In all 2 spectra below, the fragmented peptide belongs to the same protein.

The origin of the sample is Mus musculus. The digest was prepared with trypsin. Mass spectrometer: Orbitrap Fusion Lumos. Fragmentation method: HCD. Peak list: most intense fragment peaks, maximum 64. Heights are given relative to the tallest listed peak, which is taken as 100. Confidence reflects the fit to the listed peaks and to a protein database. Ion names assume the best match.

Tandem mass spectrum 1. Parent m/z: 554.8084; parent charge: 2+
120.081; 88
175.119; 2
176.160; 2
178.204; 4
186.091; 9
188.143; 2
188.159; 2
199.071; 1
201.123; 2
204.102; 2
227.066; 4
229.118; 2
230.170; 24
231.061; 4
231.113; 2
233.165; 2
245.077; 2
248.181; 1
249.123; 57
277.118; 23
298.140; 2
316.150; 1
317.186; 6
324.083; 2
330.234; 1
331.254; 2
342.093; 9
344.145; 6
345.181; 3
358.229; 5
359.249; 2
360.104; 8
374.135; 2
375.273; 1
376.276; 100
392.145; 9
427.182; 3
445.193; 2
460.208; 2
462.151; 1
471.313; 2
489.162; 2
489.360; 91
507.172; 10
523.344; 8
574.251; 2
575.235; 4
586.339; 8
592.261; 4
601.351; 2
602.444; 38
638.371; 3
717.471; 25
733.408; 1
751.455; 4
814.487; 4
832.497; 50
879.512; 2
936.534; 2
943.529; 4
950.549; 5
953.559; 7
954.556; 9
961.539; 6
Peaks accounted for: imm F at 120.081 | int DL-CO at 201.123 | int ED-H2O at 227.066 | int DL at 229.118 | cleaved tag at 230.170 | int DD at 231.061 | int ED at 245.077 | a2 at 249.123 | b2 at 277.118 | int EDD-H2O at 342.093 | int DDL at 344.145 | y1-NH3 at 359.249 | int EDD at 360.104 | b3-H2O at 374.135 | y1 at 376.276 | b3 at 392.145 | b4-H2O at 489.162 | y2 at 489.360 | b4 at 507.172 | y3 at 602.444 | y4 at 717.471 | y5-H2O at 814.487 | y5 at 832.497 | y6-H2O at 943.529 | y6 at 961.539
Suggested sequence: FEDDLIK[+229.1629]
Probability: 99%

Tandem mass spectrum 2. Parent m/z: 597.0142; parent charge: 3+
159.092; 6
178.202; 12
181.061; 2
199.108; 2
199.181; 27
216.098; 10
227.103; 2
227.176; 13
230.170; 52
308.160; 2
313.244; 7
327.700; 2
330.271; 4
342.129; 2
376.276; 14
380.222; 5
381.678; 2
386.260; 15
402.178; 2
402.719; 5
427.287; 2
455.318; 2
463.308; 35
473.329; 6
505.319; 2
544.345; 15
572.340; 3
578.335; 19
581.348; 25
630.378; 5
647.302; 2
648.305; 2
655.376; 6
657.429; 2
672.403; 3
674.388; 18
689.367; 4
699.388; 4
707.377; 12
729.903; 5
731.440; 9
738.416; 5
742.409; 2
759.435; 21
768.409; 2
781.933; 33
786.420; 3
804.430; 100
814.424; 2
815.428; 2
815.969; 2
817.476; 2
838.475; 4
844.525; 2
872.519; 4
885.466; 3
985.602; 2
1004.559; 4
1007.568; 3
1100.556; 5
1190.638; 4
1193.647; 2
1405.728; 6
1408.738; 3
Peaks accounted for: imm W at 159.092 | int PE-CO at 199.108 | a2 at 199.181 | int SQ at 216.098 | int PE at 227.103 | b2 at 227.176 | cleaved tag at 230.170 | int PED at 342.129 | y1 at 376.276 | int SQW at 402.178 | y5^2 at 402.719 | int K[+229.1629]P at 455.318 | y2 at 463.308 | int WK[+229.1629] at 544.345 | y6-H2O^2 at 572.340 | y3 at 578.335 | y6^2 at 581.348 | int QWK[+229.1629] at 672.403 | y7^2 at 674.388 | y4-H2O at 689.367 | int K[+229.1629]PED at 699.388 | y4 at 707.377 | y8-NH3^2 at 729.903 | y8^2 at 738.416 | int SQWK[+229.1629] at 759.435 | y9^2 at 781.933 | y5-H2O at 786.420 | y5 at 804.430 | y10^2 at 838.475 | b6 at 985.602
Suggested sequence: ILSQWK[+229.1629]PEDSK[+229.1629]
Probability: 99%

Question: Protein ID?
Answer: Kynurenine/alpha-aminoadipate aminotransferase, mitochondrial (Aadat, Q9WVM8).

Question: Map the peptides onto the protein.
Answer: FEDDLIK (63-69), ILSQWKPEDSK (174-184).

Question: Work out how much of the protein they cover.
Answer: 18 of the 425 residues, or 4%.